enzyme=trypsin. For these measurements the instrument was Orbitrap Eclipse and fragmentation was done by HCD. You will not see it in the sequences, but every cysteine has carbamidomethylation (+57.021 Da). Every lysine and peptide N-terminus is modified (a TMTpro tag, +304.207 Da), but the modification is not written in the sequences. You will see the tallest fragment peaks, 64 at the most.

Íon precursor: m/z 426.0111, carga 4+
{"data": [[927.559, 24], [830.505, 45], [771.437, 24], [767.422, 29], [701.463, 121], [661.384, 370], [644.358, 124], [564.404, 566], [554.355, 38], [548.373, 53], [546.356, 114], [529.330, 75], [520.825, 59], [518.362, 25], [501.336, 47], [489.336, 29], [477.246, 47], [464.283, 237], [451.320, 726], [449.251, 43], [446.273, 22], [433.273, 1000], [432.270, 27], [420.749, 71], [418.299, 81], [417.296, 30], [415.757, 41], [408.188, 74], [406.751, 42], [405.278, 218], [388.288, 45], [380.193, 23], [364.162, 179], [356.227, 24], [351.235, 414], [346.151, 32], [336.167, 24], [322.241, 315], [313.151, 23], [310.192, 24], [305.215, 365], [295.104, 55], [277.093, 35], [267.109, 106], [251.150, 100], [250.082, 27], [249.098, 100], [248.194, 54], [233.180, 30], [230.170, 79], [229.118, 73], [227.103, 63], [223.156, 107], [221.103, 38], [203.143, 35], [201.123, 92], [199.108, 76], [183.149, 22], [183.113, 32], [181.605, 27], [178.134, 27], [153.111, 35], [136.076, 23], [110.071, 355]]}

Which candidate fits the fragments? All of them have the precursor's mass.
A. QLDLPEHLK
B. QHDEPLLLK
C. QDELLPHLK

A.

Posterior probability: 99%
Annotation: [(451.320, "y(1)"), (564.404, "y(2)"), (701.463, "y(3)"), (351.235, "y(3)^2"), (830.505, "y(4)"), (415.757, "y(4)^2"), (927.559, "y(5)"), (464.283, "y(5)^2"), (520.825, "y(6)^2"), (433.273, "b(1)"), (546.356, "b(2)"), (661.384, "b(3)"), (406.751, "y(4)-H2O^2"), (529.330, "b(2)-NH3"), (644.358, "b(3)-NH3"), (405.278, "a(1)"), (518.362, "a(2)"), (199.108, "internal PE-CO"), (201.123, "internal LD-CO"), (223.156, "internal HL-CO"), (227.103, "internal PE"), (229.118, "internal LD"), (249.098, "internal EH-H2O"), (251.150, "internal HL"), (267.109, "internal EH"), (346.151, "internal PEH-H2O"), (364.162, "internal PEH"), (380.193, "internal EHL"), (477.246, "internal LPEH"), (110.071, "Imm-H"), (305.215, "tag ion")]